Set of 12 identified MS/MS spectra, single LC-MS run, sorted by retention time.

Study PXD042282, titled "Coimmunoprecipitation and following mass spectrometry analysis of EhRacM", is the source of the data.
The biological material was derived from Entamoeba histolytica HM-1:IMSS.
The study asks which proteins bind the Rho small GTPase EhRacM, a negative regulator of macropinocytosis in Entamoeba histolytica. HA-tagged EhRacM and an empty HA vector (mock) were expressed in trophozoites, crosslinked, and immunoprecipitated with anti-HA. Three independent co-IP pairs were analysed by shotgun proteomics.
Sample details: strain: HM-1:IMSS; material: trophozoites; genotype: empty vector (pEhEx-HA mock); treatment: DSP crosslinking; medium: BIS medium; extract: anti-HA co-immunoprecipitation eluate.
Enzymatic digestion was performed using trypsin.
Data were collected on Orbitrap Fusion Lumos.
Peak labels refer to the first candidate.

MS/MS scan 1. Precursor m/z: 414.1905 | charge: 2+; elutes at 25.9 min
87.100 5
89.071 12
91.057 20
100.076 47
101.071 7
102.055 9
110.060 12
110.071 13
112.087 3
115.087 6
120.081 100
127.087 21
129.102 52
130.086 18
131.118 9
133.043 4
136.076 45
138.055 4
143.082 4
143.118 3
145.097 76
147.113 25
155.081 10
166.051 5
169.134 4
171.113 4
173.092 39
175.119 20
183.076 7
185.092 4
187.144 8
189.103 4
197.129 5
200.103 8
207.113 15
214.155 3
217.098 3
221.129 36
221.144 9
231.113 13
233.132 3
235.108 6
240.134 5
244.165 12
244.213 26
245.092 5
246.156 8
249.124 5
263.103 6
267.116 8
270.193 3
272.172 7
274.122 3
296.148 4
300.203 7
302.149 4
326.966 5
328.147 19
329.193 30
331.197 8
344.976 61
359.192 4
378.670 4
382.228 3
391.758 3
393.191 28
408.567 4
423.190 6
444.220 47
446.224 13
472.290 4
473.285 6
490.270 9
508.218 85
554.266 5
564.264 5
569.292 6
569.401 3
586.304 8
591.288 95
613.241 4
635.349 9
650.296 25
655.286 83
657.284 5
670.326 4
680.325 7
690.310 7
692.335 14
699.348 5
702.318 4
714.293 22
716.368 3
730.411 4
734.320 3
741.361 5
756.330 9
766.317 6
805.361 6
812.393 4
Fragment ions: [(112.087, "imm. R-NH3"), (120.081, "imm. F"), (145.097, "a2"), (155.081, "b2-H2O"), (173.092, "b2"), (175.119, "y1"), (246.156, "y2"), (296.148, "y5-CH4SO++"), (302.149, "b3-H2O"), (328.147, "y5++"), (329.193, "y3-CH4SO"), (378.670, "y6++"), (393.191, "y3"), (444.220, "y4-CH4SO"), (508.218, "y4"), (591.288, "y5-CH4SO"), (655.286, "y5"), (692.335, "y6-CH4SO"), (756.330, "y6")]
Proposed peptide: ATFDM[+15.9949]AR
Reliability: near certain

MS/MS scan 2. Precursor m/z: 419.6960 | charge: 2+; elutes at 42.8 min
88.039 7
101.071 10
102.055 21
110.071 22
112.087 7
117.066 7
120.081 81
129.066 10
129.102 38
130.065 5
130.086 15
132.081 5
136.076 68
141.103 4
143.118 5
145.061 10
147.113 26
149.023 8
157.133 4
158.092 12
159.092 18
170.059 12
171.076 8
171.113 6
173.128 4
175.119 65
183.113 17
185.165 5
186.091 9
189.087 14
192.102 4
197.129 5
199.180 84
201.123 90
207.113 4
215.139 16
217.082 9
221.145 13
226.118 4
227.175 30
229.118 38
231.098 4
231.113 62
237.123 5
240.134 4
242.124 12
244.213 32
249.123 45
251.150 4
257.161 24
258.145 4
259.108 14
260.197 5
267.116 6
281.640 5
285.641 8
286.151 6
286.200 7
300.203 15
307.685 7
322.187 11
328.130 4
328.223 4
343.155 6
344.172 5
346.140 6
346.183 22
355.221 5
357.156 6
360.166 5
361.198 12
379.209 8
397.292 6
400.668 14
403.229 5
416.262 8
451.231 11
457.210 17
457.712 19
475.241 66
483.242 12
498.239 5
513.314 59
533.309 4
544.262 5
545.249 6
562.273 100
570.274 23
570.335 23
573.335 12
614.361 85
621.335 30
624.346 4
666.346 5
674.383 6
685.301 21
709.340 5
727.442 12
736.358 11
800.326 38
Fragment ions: [(102.055, "a1"), (112.087, "imm. R-NH3"), (120.081, "imm. F"), (158.092, "y1-NH3"), (159.092, "imm. W"), (175.119, "y1"), (249.123, "a2"), (259.108, "b2-H2O"), (281.640, "y5++"), (344.172, "y2-NH3"), (346.140, "b3-H2O"), (361.198, "y2"), (475.241, "y4"), (544.262, "y5-H2O"), (545.249, "y5-NH3"), (562.273, "y5"), (709.340, "y6")]
Proposed peptide: EFSGGWR
Reliability: near certain
Likely co-fragmented peptide: IDILDDSHGNR [z=3] - b2 229.118, y3 346.183, y4 483.242, y5 570.274, y6 685.301, y7 800.326

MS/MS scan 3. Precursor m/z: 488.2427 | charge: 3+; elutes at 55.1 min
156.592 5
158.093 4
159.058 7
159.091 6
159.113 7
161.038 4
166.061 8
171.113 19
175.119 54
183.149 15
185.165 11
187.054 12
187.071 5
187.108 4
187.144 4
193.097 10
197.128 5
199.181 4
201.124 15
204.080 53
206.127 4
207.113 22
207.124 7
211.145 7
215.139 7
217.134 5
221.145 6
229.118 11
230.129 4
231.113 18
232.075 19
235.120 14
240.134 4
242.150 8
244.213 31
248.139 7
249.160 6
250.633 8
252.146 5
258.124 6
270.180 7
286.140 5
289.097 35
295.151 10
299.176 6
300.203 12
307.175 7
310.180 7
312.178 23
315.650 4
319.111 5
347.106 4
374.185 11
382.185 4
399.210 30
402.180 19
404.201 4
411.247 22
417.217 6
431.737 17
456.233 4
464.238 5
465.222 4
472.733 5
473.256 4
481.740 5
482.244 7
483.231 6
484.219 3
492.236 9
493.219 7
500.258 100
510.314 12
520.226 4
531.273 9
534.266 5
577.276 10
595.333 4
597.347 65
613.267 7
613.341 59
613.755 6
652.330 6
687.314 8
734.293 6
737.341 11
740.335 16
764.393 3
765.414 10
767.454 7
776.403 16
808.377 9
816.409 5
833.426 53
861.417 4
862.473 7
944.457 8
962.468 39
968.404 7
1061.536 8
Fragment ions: [(156.592, "y2++"), (158.093, "y1-NH3"), (171.113, "int. GL"), (175.119, "y1"), (187.071, "int. EG"), (187.144, "int. LT-CO"), (197.128, "int. LT-H2O"), (201.124, "int. VE-CO"), (204.080, "a2"), (215.139, "int. LT"), (229.118, "int. VE"), (232.075, "b2"), (242.150, "int. AGL"), (250.633, "y4++"), (270.180, "int. GLV"), (286.140, "int. VEG"), (289.097, "b3"), (295.151, "y2-NH3"), (307.175, "y5++"), (312.178, "y2"), (374.185, "a4"), (382.185, "y3-NH3"), (399.210, "y3"), (402.180, "b4"), (417.217, "y7++"), (472.733, "y8-H2O++"), (481.740, "y8++"), (482.244, "y4-H2O"), (500.258, "y4"), (531.273, "y9++"), (595.333, "y5-H2O"), (613.341, "y5"), (687.314, "b7"), (776.403, "y6"), (833.426, "y7"), (944.457, "y8-H2O"), (962.468, "y8"), (1061.536, "y9")]
Proposed peptide: C[+57.0215]AGLVEGYLTSHR
Reliability: near certain
Likely co-fragmented peptide: QFPHPFAC[+57.0215]SNGISVVHR [z=4] - y3 411.247, y4 510.314, y5 597.347, y7 767.454

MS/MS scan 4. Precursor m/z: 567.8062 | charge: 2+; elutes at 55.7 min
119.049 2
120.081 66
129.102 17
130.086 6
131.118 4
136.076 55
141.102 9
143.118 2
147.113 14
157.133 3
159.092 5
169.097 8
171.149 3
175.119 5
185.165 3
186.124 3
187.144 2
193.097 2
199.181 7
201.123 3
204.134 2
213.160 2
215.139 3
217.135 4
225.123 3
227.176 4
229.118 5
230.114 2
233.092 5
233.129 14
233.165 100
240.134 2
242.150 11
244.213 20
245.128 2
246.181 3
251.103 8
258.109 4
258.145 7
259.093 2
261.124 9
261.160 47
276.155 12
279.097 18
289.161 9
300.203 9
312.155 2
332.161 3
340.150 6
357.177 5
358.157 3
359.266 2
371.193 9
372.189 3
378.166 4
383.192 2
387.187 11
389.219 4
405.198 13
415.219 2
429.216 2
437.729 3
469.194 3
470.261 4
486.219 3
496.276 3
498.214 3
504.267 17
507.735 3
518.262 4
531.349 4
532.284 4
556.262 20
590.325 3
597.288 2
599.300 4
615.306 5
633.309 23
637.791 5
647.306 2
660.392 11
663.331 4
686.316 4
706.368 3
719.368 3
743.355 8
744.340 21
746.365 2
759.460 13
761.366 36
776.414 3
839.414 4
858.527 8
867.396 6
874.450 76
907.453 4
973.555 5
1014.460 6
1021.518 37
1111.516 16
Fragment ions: [(120.081, "imm. F"), (129.102, "y1-H2O"), (130.086, "y1-NH3"), (147.113, "y1"), (201.123, "int. EV-CO"), (229.118, "int. EV"), (230.114, "int. QE-CO"), (233.165, "a2"), (242.150, "int. LQ"), (258.109, "int. QE"), (258.145, "y2-H2O"), (259.093, "int. EE"), (261.160, "b2"), (276.155, "y2"), (357.177, "int. QEV"), (371.193, "int. LQE"), (387.187, "y3-H2O"), (389.219, "int. FLQ"), (405.198, "y3"), (429.216, "y7-NH3++"), (437.729, "y7++"), (470.261, "int. LQEV"), (486.219, "int. QEVE"), (504.267, "y4"), (518.262, "int. FLQE"), (633.309, "y5"), (743.355, "y6-H2O"), (744.340, "y6-NH3"), (761.366, "y6"), (874.450, "y7"), (1021.518, "y8")]
Proposed peptide: IFLQEVEEK
Reliability: near certain
Likely co-fragmented peptide: YPAPYPFGYDKDNR [z=3] - y1 175.119, b2 261.124, y2 289.161, b3 332.161, y4 532.284, y5 647.306, y7 867.396, y8 1014.460, y9 1111.516

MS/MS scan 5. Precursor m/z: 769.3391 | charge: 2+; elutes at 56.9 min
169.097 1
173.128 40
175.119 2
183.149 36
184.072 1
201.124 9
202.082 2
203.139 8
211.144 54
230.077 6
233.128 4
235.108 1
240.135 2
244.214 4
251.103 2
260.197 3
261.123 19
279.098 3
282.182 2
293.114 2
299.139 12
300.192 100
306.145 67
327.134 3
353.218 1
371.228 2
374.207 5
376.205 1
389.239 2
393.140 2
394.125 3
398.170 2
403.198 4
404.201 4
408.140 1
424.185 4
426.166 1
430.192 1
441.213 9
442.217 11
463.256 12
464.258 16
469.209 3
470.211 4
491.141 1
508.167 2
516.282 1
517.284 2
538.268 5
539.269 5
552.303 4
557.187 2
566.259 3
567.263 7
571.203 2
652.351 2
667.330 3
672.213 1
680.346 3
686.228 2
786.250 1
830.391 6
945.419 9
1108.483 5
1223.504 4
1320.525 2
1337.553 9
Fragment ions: [(173.128, "a2"), (201.124, "b2"), (260.197, "y2"), (371.228, "y3-H2O"), (389.239, "y3"), (430.192, "b4"), (552.303, "y4"), (667.330, "y5"), (830.391, "y6"), (945.419, "y7"), (1108.483, "y8"), (1223.504, "y9"), (1320.525, "y10-NH3"), (1337.553, "y10")]
Proposed peptide: SINDYDYDYEIK
Reliability: near certain

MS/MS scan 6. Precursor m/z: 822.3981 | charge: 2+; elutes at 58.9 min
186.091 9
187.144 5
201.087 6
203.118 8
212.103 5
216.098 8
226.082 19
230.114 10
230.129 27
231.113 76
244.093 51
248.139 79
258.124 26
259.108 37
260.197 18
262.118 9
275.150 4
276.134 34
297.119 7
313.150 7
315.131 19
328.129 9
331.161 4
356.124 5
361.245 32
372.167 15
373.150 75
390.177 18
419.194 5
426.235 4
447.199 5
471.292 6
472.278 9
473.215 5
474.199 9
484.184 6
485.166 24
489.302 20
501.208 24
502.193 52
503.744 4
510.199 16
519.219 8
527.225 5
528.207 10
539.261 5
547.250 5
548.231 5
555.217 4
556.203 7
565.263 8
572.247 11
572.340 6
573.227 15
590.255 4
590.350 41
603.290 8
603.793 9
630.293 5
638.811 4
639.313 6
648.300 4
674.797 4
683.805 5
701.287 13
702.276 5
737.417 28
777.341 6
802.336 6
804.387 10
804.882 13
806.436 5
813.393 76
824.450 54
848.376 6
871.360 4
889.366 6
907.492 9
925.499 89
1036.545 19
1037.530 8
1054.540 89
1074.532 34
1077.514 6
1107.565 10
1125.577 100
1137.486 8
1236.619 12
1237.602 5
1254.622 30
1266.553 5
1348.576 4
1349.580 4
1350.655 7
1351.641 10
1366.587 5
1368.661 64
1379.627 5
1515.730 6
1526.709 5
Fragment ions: [(201.087, "int. EA"), (212.103, "int. TQ-H2O"), (216.098, "int. NE-CO"), (226.082, "int. NE-H2O"), (230.114, "int. TQ"), (244.093, "int. NE"), (248.139, "a2"), (258.124, "b2-H2O"), (259.108, "b2-NH3"), (260.197, "y2"), (262.118, "int. FN"), (276.134, "b2"), (297.119, "int. NEA-H2O"), (313.150, "int. TQT-H2O"), (315.131, "int. NEA"), (331.161, "int. TQT"), (361.245, "y3"), (372.167, "b3-H2O"), (373.150, "b3-NH3"), (390.177, "b3"), (471.292, "y4-H2O"), (472.278, "y4-NH3"), (489.302, "y4"), (501.208, "b4-H2O"), (502.193, "b4-NH3"), (519.219, "b4"), (572.247, "b5-H2O"), (572.340, "y5-H2O"), (573.227, "b5-NH3"), (590.255, "b5"), (590.350, "y5"), (701.287, "b6-H2O"), (702.276, "b6-NH3"), (737.417, "y6"), (802.336, "b7-H2O"), (806.436, "y7-H2O"), (813.393, "p-H2O++"), (824.450, "y7"), (889.366, "b8-H2O"), (907.492, "y8-H2O"), (925.499, "y8"), (1054.540, "y9"), (1107.565, "y10-H2O"), (1125.577, "y10"), (1137.486, "b10-H2O"), (1236.619, "y11-H2O"), (1237.602, "y11-NH3"), (1254.622, "y11"), (1350.655, "y12-H2O"), (1351.641, "y12-NH3"), (1366.587, "b12-H2O"), (1368.661, "y12"), (1515.730, "y13")]
Proposed peptide: QFNEAETSFTQTLK
Reliability: near certain

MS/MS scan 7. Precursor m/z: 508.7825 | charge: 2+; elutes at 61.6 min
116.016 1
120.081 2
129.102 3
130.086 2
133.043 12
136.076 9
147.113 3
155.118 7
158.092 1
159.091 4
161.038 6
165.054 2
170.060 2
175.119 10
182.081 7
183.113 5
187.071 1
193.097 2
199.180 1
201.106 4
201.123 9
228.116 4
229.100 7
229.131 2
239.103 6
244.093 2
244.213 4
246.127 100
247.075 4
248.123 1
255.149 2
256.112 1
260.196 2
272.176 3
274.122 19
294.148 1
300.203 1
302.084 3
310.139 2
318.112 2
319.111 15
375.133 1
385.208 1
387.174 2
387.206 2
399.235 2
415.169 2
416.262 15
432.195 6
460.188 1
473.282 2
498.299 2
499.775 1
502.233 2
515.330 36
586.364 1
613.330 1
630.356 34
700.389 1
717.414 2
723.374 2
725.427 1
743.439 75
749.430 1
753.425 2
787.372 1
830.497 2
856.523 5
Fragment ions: [(133.043, "a1"), (158.092, "y1-NH3"), (175.119, "y1"), (229.131, "y2-NH3"), (246.127, "a2"), (256.112, "b2-H2O"), (274.122, "b2"), (385.208, "int. LDVG"), (387.206, "b3"), (399.235, "y4-NH3"), (416.262, "y4"), (498.299, "y5-NH3"), (499.775, "p-H2O++"), (502.233, "b4"), (515.330, "y5"), (613.330, "y6-NH3"), (630.356, "y6"), (725.427, "y7-H2O"), (743.439, "y7"), (856.523, "y8")]
Proposed peptide: C[+57.0215]ILDVGLAR
Reliability: near certain

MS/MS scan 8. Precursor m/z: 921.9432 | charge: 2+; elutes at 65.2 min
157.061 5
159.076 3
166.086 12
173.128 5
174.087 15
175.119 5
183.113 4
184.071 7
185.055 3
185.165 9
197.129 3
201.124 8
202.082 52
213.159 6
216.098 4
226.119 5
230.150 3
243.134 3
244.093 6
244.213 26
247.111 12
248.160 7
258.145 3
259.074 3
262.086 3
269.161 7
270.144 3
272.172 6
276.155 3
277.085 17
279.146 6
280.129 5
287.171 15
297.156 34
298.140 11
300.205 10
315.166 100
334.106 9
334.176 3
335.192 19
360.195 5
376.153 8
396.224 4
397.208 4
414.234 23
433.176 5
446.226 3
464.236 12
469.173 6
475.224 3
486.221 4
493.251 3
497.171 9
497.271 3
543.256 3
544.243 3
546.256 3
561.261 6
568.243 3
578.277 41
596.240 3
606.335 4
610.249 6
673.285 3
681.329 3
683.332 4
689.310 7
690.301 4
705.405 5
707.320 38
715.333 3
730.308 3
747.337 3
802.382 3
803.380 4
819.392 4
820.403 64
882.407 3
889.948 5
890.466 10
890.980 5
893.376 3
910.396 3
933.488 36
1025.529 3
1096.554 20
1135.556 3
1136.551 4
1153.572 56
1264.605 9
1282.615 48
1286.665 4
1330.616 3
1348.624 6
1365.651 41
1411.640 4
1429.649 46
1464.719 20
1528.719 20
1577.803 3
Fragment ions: [(173.128, "int. SL-CO"), (174.087, "a2"), (183.113, "int. SL-H2O"), (184.071, "b2-H2O"), (185.055, "b2-NH3"), (185.165, "int. LV-CO"), (201.124, "int. SL"), (202.082, "b2"), (213.159, "int. LV"), (216.098, "int. EN-CO"), (230.150, "y2-H2O"), (243.134, "int. LE"), (244.093, "int. EN"), (247.111, "int. VM[+15.9949]"), (248.160, "y2"), (259.074, "int. M[+15.9949]E-H2O"), (277.085, "int. M[+15.9949]E"), (287.171, "a3"), (297.156, "b3-H2O"), (298.140, "b3-NH3"), (315.166, "b3"), (334.106, "int. M[+15.9949]EG"), (334.176, "int. GYI"), (335.192, "y3"), (360.195, "int. LVM[+15.9949]"), (376.153, "int. VM[+15.9949]E"), (396.224, "b4-H2O"), (397.208, "b4-NH3"), (414.234, "b4"), (433.176, "int. VM[+15.9949]EG"), (446.226, "y4-H2O"), (464.236, "y4"), (486.221, "int. LENE"), (497.171, "int. M[+15.9949]EGY"), (497.271, "b5-CH4SO"), (543.256, "b5-H2O"), (544.243, "b5-NH3"), (578.277, "y5"), (673.285, "b6-NH3"), (683.332, "y12-CH4SO++"), (689.310, "y6-H2O"), (707.320, "y6"), (715.333, "y12++"), (730.308, "b7-NH3"), (747.337, "b7"), (803.380, "y7-NH3"), (820.403, "y7"), (882.407, "a8"), (889.948, "p-CH4SO++"), (893.376, "b8-NH3"), (910.396, "b8"), (933.488, "y8"), (1096.554, "y9"), (1135.556, "y10-H2O"), (1136.551, "y10-H2O M+1"), (1153.572, "y10"), (1264.605, "y11-H2O"), (1282.615, "y11"), (1365.651, "y12-CH4SO"), (1411.640, "y12-H2O"), (1429.649, "y12"), (1464.719, "y13-CH4SO"), (1528.719, "y13"), (1577.803, "y14-CH4SO")]
Proposed peptide: NSLVM[+15.9949]EGYILENESTK
Reliability: near certain

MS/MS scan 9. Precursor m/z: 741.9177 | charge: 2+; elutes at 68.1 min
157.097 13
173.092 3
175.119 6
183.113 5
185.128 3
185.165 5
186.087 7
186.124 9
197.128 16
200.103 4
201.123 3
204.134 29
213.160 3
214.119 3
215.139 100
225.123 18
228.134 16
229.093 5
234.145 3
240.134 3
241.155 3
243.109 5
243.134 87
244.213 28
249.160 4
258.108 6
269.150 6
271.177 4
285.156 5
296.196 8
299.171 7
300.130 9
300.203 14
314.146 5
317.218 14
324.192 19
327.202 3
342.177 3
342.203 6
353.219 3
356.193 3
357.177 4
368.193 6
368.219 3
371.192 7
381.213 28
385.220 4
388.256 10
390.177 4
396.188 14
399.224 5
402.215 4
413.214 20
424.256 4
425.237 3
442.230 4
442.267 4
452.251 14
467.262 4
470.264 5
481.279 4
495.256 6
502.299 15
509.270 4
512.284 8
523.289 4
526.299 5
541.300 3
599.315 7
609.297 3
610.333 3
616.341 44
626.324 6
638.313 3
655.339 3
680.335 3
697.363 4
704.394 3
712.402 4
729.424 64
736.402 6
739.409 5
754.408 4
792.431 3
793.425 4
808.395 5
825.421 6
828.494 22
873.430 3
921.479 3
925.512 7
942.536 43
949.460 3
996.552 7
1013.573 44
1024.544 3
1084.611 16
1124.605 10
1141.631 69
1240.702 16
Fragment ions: [(157.097, "int. VG"), (185.128, "int. AL"), (185.165, "int. LV-CO"), (186.087, "int. AN"), (186.124, "y2-H2O"), (200.103, "int. GAA"), (204.134, "y2"), (213.160, "int. LV"), (214.119, "int. NV"), (215.139, "a2"), (225.123, "b2-H2O"), (228.134, "int. IN"), (229.093, "int. NN"), (243.134, "b2"), (285.156, "int. ANV"), (299.171, "int. NAL"), (300.130, "int. NNA"), (314.146, "int. GAAN"), (317.218, "y3"), (324.192, "b3-H2O"), (327.202, "int. NVI"), (342.177, "int. INN"), (342.203, "b3"), (356.193, "int. AANV"), (381.213, "b4-H2O"), (388.256, "y4"), (399.224, "b4"), (413.214, "int. INNA"), (442.267, "a5"), (452.251, "b5-H2O"), (470.264, "b5"), (502.299, "y5"), (523.289, "b6-H2O"), (541.300, "b6"), (599.315, "y6-NH3"), (616.341, "y6"), (638.313, "b7-NH3"), (655.339, "b7"), (712.402, "y7-NH3"), (729.424, "y7"), (736.402, "b8-H2O"), (754.408, "b8"), (828.494, "y8"), (925.512, "y9-NH3"), (942.536, "y9"), (996.552, "y10-NH3"), (1013.573, "y10"), (1084.611, "y11"), (1124.605, "y12-NH3"), (1141.631, "y12"), (1240.702, "y13")]
Proposed peptide: ELVGAANVINNALGK
Reliability: near certain

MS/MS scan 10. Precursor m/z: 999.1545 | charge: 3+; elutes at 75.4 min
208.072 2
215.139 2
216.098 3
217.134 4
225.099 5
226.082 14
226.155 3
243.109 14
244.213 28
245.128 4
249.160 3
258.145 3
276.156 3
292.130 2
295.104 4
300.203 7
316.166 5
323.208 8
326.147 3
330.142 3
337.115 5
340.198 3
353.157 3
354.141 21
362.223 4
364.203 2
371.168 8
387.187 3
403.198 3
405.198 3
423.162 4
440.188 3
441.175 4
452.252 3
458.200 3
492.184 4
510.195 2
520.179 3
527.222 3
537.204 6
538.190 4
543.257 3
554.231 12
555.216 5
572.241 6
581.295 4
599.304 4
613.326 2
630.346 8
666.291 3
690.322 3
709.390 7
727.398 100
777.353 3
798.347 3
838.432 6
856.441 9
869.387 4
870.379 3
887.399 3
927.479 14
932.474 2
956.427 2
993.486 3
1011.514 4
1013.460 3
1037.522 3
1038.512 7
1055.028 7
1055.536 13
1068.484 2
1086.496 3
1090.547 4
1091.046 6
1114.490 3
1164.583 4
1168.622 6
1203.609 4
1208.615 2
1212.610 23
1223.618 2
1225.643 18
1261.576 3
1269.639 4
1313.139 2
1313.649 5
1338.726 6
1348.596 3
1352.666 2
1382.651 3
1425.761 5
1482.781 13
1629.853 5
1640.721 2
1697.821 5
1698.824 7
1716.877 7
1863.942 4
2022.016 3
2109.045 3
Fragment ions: [(216.098, "int. QS"), (217.134, "int. PF-CO"), (225.099, "b2-H2O"), (226.082, "b2-NH3"), (226.155, "int. PK"), (243.109, "b2"), (245.128, "int. PF"), (258.145, "y2-H2O"), (276.156, "y2"), (292.130, "int. SFG"), (316.166, "int. PFA"), (323.208, "int. PPK"), (330.142, "int. NQS"), (353.157, "b3-H2O"), (354.141, "b3-NH3"), (364.203, "y6++"), (371.168, "b3"), (387.187, "y3-H2O"), (403.198, "int. PFAS"), (405.198, "y3"), (440.188, "b4-H2O"), (441.175, "b4-NH3"), (452.252, "int. EPPK"), (458.200, "b4"), (554.231, "b5-H2O"), (555.216, "b5-NH3"), (572.241, "b5"), (581.295, "int. PPKEE"), (613.326, "y11++"), (630.346, "y5"), (709.390, "y6-H2O"), (727.398, "y6"), (798.347, "b7-H2O"), (838.432, "y7-H2O"), (856.441, "y7"), (869.387, "b8-H2O"), (870.379, "b8-NH3"), (887.399, "b8"), (927.479, "y8"), (932.474, "y17++"), (956.427, "b9-H2O"), (993.486, "p-NH3+++"), (1011.514, "y19++"), (1037.522, "y9-H2O"), (1038.512, "y9-NH3"), (1055.028, "y20++"), (1055.536, "y9"), (1090.547, "y21++"), (1091.046, "y21++ M+1"), (1114.490, "b11-H2O"), (1168.622, "y10"), (1203.609, "y23-H2O++"), (1208.615, "y11-NH3"), (1212.610, "y23++"), (1225.643, "y11"), (1269.639, "y24++"), (1313.139, "y25++"), (1313.649, "y25++ M+1"), (1338.726, "y12"), (1348.596, "b13-H2O"), (1425.761, "y13"), (1482.781, "y14"), (1629.853, "y15"), (1716.877, "y16"), (1863.942, "y17"), (2022.016, "y19"), (2109.045, "y20")]
Proposed peptide: QNQSNPFASGTFSFGSLGLQAEPPKEEK
Reliability: near certain

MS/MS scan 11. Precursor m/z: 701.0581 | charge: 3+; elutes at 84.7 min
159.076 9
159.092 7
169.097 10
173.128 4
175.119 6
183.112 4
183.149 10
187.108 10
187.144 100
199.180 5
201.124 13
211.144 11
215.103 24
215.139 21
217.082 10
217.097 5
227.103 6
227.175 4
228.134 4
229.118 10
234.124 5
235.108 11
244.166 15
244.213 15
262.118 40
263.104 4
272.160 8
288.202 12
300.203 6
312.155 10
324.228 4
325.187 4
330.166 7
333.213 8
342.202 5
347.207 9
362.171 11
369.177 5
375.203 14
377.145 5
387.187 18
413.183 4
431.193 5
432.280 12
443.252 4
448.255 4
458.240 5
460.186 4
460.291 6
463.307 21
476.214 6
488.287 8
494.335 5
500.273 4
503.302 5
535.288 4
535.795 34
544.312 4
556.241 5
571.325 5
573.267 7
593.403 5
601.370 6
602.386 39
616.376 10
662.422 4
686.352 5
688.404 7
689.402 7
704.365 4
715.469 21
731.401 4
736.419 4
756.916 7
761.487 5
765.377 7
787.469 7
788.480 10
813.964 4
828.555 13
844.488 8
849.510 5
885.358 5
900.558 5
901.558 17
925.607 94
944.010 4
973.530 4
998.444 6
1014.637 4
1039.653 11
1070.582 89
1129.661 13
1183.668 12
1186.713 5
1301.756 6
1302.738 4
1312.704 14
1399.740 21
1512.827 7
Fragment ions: [(175.119, "y1"), (187.144, "a2"), (215.139, "b2"), (228.134, "int. LGG"), (244.166, "a3"), (262.118, "int. GGF"), (272.160, "b3"), (288.202, "y2"), (375.203, "int. LGGF"), (443.252, "int. LLSE"), (458.240, "b5-H2O"), (488.287, "y4"), (535.795, "y9++"), (571.325, "b6-H2O"), (616.376, "y5"), (731.401, "y6"), (756.916, "y13++"), (844.488, "y7"), (944.010, "y17++"), (973.530, "y8"), (1070.582, "y9"), (1183.668, "y10"), (1312.704, "y11"), (1399.740, "y12"), (1512.827, "y13")]
Proposed peptide: TLGGFLLSEIPEIDKAEIR
Reliability: near certain
Likely co-fragmented peptide: TVEGLAEDNC[+57.0215]YISFLLEK [z=3] - b2 201.124, b3 330.166, b4 387.187, b5 500.273, y6 736.419, y7 849.510

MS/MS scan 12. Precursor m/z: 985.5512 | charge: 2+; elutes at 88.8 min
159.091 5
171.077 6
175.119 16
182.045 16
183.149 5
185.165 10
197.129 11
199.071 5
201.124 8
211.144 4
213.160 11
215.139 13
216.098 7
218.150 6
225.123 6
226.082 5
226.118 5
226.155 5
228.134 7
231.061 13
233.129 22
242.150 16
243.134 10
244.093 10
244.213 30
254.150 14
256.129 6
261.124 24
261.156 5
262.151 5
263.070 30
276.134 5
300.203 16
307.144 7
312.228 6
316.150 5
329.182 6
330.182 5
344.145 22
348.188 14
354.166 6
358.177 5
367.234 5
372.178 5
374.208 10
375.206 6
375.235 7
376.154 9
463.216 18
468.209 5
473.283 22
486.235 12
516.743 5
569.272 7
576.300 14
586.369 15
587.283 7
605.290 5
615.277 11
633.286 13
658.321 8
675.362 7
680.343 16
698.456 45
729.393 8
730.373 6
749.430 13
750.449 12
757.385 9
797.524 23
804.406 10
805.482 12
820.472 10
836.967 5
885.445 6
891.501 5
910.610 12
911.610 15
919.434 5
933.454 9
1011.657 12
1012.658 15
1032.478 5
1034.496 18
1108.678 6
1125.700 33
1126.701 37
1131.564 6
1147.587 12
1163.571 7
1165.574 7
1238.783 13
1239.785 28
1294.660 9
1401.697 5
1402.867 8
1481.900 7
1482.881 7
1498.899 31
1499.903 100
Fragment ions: [(175.119, "y1"), (231.061, "b2"), (262.151, "y2"), (316.150, "a3"), (329.182, "int. LNT"), (344.145, "b3"), (374.208, "int. PYL"), (375.235, "y3"), (698.456, "y6"), (797.524, "y7"), (910.610, "y8"), (1011.657, "y9"), (1012.658, "y9 M+1"), (1108.678, "y10-NH3"), (1125.700, "y10"), (1126.701, "y10 M+1"), (1238.783, "y11"), (1498.899, "y13")]
Proposed peptide: DDIQPYLNTIVPIIISR
Reliability: near certain